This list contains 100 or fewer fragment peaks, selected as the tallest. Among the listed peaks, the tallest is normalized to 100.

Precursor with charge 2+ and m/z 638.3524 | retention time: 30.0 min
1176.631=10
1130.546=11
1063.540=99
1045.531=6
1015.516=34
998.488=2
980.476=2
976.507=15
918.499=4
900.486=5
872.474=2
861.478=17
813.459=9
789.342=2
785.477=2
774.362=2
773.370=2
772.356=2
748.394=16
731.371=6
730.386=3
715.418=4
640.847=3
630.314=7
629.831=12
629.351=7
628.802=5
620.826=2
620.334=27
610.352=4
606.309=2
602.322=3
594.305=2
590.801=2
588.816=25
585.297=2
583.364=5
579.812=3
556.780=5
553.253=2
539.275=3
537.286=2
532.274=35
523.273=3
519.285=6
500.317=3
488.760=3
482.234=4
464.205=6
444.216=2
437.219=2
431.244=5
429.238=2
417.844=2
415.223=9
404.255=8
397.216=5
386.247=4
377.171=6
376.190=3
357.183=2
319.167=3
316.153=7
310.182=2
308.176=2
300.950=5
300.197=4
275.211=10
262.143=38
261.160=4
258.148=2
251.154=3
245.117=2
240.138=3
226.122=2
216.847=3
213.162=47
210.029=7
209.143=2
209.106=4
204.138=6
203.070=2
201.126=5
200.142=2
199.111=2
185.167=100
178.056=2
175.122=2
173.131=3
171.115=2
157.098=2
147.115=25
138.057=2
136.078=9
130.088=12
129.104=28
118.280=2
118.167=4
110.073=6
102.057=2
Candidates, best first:
1. VLSDLQTDEKK (0.99)
Mods: none
Chemical formula: C54H94N14O21
Explained intensity: 67%
Bonds covered: 10 of 10
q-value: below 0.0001
Organism: Leuconostoc gelidum
Measured neutral mass: 1274.690 Da
Fragment assignments:
| m/z | ion |
|---|---|
| 185.167 | a2 |
| 1063.540 | y9 |
| 213.162 | b2 |
| 532.274 | y9²⁺ |
| 129.104 | y1-H2O |
| 620.334 | y5 |
| 147.115 | y1 |
| 588.816 | y10²⁺ |
| 861.478 | y7 |
| 748.394 | y6 |
| 976.507 | y8 |
| 130.088 | y1-NH3 |
| 275.211 | y2 |
| 1176.631 | y10 |
| 415.223 | b4 |
| 404.255 | y3 |
| 629.351 | precursor-H2O²⁺ |
| 316.153 | LSD internal |
| 1045.531 | y9-H2O |
| 519.285 | y4 |
| 731.371 | y6-NH3 |
| 556.780 | b10-NH3²⁺ |
| 201.126 | LS internal |
| 431.244 | y7²⁺ |
| 397.216 | b4-H2O |
| 300.197 | b3 |
| 386.247 | y3-H2O |
| 240.138 | EK-H2O internal |
| 523.273 | y9-H2O²⁺ |
| 730.386 | y6-H2O |
| 579.812 | y10-H2O²⁺ |
| 488.760 | y8²⁺ |
| 602.322 | y5-H2O |
| 173.131 | LS-CO internal |
| 203.070 | SD internal |
| 258.148 | EK internal |
| 102.057 | immonium E |
| 444.216 | SDLQ internal |
| 429.238 | LSDL internal |
| 357.183 | DLQ internal |

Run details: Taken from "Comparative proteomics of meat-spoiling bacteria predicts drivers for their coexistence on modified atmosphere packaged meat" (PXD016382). Conditions of this sample: material: bacterial cells; medium: meat simulation medium; time: exponential growth phase. Proteolysis: trypsin. Acquisition: HCD on Q Exactive HF-X.